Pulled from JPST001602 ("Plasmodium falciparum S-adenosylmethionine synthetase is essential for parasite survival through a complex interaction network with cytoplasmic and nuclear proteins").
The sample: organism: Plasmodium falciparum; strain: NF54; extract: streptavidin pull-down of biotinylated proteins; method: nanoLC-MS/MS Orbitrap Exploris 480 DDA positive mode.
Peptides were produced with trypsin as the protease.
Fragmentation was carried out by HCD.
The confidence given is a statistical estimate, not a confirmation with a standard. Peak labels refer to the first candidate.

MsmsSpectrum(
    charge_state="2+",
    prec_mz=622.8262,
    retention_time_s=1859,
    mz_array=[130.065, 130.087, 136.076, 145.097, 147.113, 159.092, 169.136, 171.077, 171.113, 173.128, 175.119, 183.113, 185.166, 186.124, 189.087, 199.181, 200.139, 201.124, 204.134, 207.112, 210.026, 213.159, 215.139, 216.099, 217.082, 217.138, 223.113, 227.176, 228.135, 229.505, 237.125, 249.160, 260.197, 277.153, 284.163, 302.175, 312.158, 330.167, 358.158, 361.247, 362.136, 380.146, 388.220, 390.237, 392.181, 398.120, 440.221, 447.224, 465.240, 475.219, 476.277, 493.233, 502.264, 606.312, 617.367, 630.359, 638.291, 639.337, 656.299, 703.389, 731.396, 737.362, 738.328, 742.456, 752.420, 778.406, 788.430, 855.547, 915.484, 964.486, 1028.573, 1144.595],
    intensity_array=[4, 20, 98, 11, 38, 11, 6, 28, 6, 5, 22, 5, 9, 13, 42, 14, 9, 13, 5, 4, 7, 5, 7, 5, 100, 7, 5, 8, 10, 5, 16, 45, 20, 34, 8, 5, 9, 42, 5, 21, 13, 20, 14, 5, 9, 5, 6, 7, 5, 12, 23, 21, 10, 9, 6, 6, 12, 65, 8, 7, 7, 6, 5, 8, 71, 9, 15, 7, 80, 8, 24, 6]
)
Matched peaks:
* 130.087 = y1-NH3
* 136.076 = immonium Y
* 147.113 = y1
* 189.087 = a2
* 215.139 = TL internal
* 217.082 = b2
* 249.160 = IY-CO internal
* 260.197 = y2
* 277.153 = IY internal
* 302.175 = a3
* 312.158 = b3-H2O
* 330.167 = b3
* 361.247 = y3
* 362.136 = YDT-H2O internal
* 380.146 = YDT internal
* 390.237 = IYI internal
* 392.181 = DIY internal
* 440.221 = YIY internal
* 475.219 = b4-H2O
* 476.277 = y4
* 493.233 = b4
* 606.312 = b5
* 639.337 = y5
* 752.420 = y6
* 915.484 = y7
* 1028.573 = y8
First choice: TDIYIYDTLK
Certainty: near certain, 99%
Also possible: none close
Molecular formula: C58H89N11O19
Calculated monoisotopic mass: 1243.6336 Da
Intensity explained: 68%
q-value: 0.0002
Neutral mass: 1243.638 Da
Stretches of unproven order: T1-D2